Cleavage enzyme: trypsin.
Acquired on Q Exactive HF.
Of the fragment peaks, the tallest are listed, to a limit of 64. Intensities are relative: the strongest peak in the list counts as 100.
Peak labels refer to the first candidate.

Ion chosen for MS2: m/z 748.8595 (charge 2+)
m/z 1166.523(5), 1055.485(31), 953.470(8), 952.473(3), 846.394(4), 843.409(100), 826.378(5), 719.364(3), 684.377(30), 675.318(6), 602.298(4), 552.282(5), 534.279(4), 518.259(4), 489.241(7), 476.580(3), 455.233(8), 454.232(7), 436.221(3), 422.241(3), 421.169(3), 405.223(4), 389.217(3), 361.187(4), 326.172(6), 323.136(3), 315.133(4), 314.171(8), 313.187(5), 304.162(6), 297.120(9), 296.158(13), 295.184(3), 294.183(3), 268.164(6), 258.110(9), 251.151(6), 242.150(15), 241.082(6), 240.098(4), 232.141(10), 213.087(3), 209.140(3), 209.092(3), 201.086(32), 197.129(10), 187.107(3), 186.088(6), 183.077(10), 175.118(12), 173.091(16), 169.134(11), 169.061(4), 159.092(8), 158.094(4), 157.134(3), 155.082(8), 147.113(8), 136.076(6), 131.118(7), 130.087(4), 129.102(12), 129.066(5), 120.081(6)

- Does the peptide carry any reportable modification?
  Modifications to report: none.

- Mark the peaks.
  y7 at 843.41, b2 at 201.09, y9 at 1055.49, a2 at 173.09, internal-LQ at 242.15, b3-H2O at 296.16, y1 at 175.12, b2-H2O at 183.08, y2 at 232.14, internal-QE at 258.11, b3 at 314.17, Imm-W at 159.09, y4 at 489.24, internal-LQPD at 454.23, y5 at 675.32, internal-ALQ at 313.19, y7-NH3 at 826.38, y10-NH3 at 1166.52, internal-QE-H2O at 240.10, y3 at 361.19, y1-NH3 at 158.09, internal-PD at 213.09

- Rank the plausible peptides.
  EALQPDPAWQEGR, 99%

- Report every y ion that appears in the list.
  y1, y2, y3, y4, y5, y7 and y9.

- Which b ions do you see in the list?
  b2 and b3.

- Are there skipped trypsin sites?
  No missed sites.

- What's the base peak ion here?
  The ion at m/z 843.409 is y7, corresponding to the last 7 residues (PAWQEGR), charge 1+.